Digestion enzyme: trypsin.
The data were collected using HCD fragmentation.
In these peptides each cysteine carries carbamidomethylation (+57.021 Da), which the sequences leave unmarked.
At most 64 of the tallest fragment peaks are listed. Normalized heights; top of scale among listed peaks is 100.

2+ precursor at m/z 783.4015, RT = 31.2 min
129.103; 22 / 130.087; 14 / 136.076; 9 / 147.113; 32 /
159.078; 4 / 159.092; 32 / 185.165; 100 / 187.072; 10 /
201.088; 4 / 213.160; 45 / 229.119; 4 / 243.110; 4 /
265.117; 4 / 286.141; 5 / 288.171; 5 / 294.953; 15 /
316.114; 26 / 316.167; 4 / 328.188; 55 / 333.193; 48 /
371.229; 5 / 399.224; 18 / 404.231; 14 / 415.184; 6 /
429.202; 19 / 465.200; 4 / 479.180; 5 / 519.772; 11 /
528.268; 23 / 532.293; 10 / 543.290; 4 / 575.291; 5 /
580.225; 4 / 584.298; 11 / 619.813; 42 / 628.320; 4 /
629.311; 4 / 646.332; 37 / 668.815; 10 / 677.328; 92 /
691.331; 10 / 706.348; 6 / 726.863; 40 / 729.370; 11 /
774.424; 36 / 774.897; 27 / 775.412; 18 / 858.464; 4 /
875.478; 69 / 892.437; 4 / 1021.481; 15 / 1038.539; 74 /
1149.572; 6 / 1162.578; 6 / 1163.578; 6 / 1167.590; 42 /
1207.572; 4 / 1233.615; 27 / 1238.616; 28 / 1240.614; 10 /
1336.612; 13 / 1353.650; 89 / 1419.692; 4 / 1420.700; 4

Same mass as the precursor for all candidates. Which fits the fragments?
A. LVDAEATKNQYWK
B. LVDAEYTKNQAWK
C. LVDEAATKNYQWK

Option B.

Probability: 0.99
Fragment assignments: [(147.11, "y1"), (333.19, "y2"), (404.23, "y3"), (532.29, "y4"), (646.33, "y5"), (774.42, "y6"), (875.48, "y7"), (1038.54, "y8"), (519.77, "y8++"), (1167.59, "y9"), (584.30, "y9++"), (1238.62, "y10"), (619.81, "y10++"), (1353.65, "y11"), (677.33, "y11++"), (726.86, "y12++"), (213.16, "b2"), (328.19, "b3"), (399.22, "b4"), (528.27, "b5"), (691.33, "b6"), (1162.58, "b10"), (1233.62, "b11"), (1419.69, "b12"), (129.10, "y1-H2O"), (130.09, "y1-NH3"), (316.17, "y2-NH3"), (629.31, "y5-NH3"), (1149.57, "y9-H2O"), (575.29, "y9-H2O++"), (1336.61, "y11-NH3"), (668.82, "y11-NH3++"), (185.17, "a2"), (371.23, "a4"), (774.90, "prec-NH3++"), (159.08, "DA-CO internal"), (187.07, "DA internal"), (201.09, "AE internal"), (243.11, "NQ internal"), (265.12, "YT internal"), (286.14, "VDA internal"), (316.11, "DAE internal"), (415.18, "VDAE internal"), (465.20, "AEYT internal"), (479.18, "DAEY internal"), (136.08, "imm(Y)"), (159.09, "imm(W)"), (1163.58, "b10 M+1"), (1420.70, "b12 M+1")]